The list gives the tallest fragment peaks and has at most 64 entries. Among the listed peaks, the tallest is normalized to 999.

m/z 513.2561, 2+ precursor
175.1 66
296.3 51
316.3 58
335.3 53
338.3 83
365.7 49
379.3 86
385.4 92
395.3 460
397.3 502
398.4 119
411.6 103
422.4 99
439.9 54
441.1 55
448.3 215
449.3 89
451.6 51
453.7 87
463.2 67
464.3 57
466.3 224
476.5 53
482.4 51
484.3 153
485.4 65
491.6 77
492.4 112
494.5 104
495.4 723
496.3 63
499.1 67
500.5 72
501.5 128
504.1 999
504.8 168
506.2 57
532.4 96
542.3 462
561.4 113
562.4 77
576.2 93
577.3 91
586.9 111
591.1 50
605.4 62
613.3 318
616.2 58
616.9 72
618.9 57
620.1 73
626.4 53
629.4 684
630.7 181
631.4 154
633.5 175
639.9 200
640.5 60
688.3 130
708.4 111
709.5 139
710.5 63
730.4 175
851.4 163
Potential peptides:
1. [Gln->pyro-Glu]-QALTSFGYR	0.99
PTMs: cyclisation to pyroglutamate on the N-terminus | Molecular formula: C47H68N12O14 | Error: -0.1 ppm | Backbone bonds with an ion: 7 of 8 | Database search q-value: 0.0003 | Neutral mass: 1024.498 Da | Residues whose order the peaks leave open: Q1-A2
Ion assignments: 175.1 is y1, 338.3 is y2, 395.3 is y3, 542.3 is y4, 629.4 is y5, 730.4 is y6, 365.7 is y6++, 422.4 is y7++, 296.3 is b3, 397.3 is b4, 484.3 is b5, 688.3 is b7, 851.4 is b8, 379.3 is b4-H2O, 466.3 is b5-H2O, 613.3 is b6-H2O, 504.1 is precursor-H2O++, 398.4 is b4 M+1, 485.4 is b5 M+1

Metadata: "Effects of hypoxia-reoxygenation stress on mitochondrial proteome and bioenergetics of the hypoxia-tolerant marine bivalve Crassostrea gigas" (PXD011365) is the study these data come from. Origin (species): Magallana gigas. Sample details: material: gill mitochondria; extract: phosphoprotein-enriched mitochondrial proteins. The digestion used trypsin. Fragmentation was done with CID. Fragment tolerance: 0.5 m/z.